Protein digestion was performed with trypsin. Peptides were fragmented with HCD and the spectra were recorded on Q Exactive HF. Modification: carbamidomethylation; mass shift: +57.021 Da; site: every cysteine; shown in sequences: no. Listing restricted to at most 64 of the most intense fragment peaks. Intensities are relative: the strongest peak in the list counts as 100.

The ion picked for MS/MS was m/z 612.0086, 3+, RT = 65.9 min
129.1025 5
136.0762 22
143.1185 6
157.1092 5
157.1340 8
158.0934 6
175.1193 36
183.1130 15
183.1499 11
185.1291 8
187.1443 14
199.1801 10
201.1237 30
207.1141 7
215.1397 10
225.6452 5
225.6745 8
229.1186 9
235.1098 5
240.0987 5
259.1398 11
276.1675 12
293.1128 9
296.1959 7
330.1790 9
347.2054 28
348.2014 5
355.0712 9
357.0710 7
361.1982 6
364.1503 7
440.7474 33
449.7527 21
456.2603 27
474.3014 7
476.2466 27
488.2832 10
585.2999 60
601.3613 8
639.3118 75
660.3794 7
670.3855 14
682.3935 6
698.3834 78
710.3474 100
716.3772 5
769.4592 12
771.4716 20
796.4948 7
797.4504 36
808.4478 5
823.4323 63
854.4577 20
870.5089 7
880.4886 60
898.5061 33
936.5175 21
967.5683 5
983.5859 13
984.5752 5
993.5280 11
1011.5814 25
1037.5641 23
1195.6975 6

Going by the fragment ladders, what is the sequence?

Precursor m/z 612.0086, charge 3+, neutral mass 1833.004 Da.

Reading the y ions from the C-terminus, with water plus a proton (19.018) as the start:
y1 175.1193: +156.1015 = R
y2 276.1675: +101.0482 = T
y3 347.2054: +71.0379 = A
y4 476.2466: +129.0412 = E
y5 639.3118: +163.0652 = Y
y6 710.3474: +71.0356 = A
y7 823.4323: +113.0849 = L/I
y8 936.5175: +113.0852 = L/I
y9 1037.5641: +101.0466 = T
From the last y ion to the whole peptide (MH+): 796.45 = an unresolved gap

Beginning at a proton (1.007), read the b ions from the N-terminus:
b? 456.2603: +455.2530 = an unresolved gap
b? 585.2999: +129.0396 = E
b? 698.3834: +113.0835 = L/I
b? 797.4504: +99.0670 = V
b? 898.5061: +101.0557 = T
b? 1011.5814: +113.0753 = L/I
b? 1195.6975: +184.1161 = a mass that would fit A + L/I

These steps get as far as [455.2530 Da]ELVTLLAYEATR, leaving the gaps open. Read L as L or I.

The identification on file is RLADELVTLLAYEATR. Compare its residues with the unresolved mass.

455.2530: RLAD, 455.249 by calculation
The peptide's calculated mass is 1833.000 Da.

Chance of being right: 0.99
Ion assignments: [(136.0762, "Imm-Y"), (157.1092, "y1-H2O"), (157.1340, "int LA-CO"), (158.0934, "y1-NH3"), (175.1193, "y1"), (183.1130, "int VT-H2O"), (185.1291, "int LA"), (187.1443, "int TL-CO"), (201.1237, "int VT"), (207.1141, "int AY-CO"), (215.1397, "int TL"), (235.1098, "int AY"), (259.1398, "y2-NH3"), (276.1675, "y2"), (293.1128, "int YE"), (330.1790, "y3-NH3"), (347.2054, "y3"), (364.1503, "int AYE"), (440.7474, "b8-H2O^2+"), (449.7527, "b8^2+"), (456.2603, "b4"), (476.2466, "y4"), (585.2999, "b5"), (639.3118, "y5"), (670.3855, "a6"), (698.3834, "b6"), (710.3474, "y6"), (769.4592, "a7"), (797.4504, "b7"), (823.4323, "y7"), (870.5089, "a8"), (880.4886, "b8-H2O"), (898.5061, "b8"), (936.5175, "y8"), (983.5859, "a9"), (1011.5814, "b9"), (1037.5641, "y9"), (1195.6975, "b11")]